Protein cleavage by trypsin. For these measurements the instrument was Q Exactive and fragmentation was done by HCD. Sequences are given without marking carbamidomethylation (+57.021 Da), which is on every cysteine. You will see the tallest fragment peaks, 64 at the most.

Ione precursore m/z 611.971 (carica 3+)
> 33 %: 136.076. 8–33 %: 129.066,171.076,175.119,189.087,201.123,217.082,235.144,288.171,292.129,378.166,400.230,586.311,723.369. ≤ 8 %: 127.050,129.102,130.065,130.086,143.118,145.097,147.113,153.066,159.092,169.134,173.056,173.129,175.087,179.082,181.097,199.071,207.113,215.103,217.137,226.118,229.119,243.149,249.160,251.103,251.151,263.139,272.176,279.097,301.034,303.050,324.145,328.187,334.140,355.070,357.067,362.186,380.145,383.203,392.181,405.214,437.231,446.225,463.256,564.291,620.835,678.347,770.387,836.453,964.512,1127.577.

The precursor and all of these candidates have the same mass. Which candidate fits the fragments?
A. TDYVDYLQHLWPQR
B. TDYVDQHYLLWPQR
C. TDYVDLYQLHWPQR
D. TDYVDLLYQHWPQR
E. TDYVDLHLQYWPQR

Option C, TDYVDLYQLHWPQR. Matched b and y ions stand at 9 for A, 7 for B, 13 for C, 11 for D and 9 for E.

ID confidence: very strong
Marked peaks: immonium Y at 136.08 | y(3)+ at 400.23 | b(2)+ at 217.08 | a(2)+ at 189.09 | y(4)+ at 586.31 | y(5)+ at 723.37 | int. YV-CO at 235.14 | y(1)+ at 175.12 | int. DL-CO at 201.12 | int. YQ at 292.13 | int. DYV at 378.17 | y(6)+ at 836.45 | b(3)+ at 380.15 | int. DY-CO at 251.10 | y(7)+ at 964.51 | immonium W at 159.09 | int. DL at 229.12 | y(8)+ at 1127.58 | int. YV at 263.14 | y(10)++ at 678.35 | y(3)-NH3+ at 383.20 | y(8)++ at 564.29 | int. VDL at 328.19 | int. LH at 251.15 | int. DY at 279.10 | int. PQ at 226.12 | int. HW at 324.15 | int. DLY at 392.18 | y(5)++ at 362.19 | b(2)-H2O+ at 199.07 | y(9)++ at 620.84 | int. VD at 215.10 | int. LYQ at 405.21 | int. LHW at 437.23